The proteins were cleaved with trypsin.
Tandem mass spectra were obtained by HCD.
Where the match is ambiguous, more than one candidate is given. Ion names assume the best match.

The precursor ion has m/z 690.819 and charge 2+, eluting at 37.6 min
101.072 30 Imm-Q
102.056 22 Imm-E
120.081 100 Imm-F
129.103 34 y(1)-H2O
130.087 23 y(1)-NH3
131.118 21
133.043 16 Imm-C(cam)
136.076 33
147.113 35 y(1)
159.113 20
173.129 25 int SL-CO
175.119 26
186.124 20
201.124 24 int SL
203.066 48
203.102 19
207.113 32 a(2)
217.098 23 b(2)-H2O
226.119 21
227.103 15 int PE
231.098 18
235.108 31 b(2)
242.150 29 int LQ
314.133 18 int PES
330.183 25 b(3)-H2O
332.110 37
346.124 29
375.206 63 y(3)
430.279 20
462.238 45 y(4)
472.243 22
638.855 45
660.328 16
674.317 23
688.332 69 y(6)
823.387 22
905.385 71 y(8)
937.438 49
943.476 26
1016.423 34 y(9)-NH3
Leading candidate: FSLQGC(+57.02)PESPMK [0.99]
Modifications: carbamidomethylation on C6 | Formula: C59H93N15O19S2 | Calculated monoisotopic mass: 1379.6214 Da | Precursor neutral mass: 1379.623 Da | Residues the ladder does not order: F1-S2, L3-Q4, G5-C6, P7-E8, P10-M11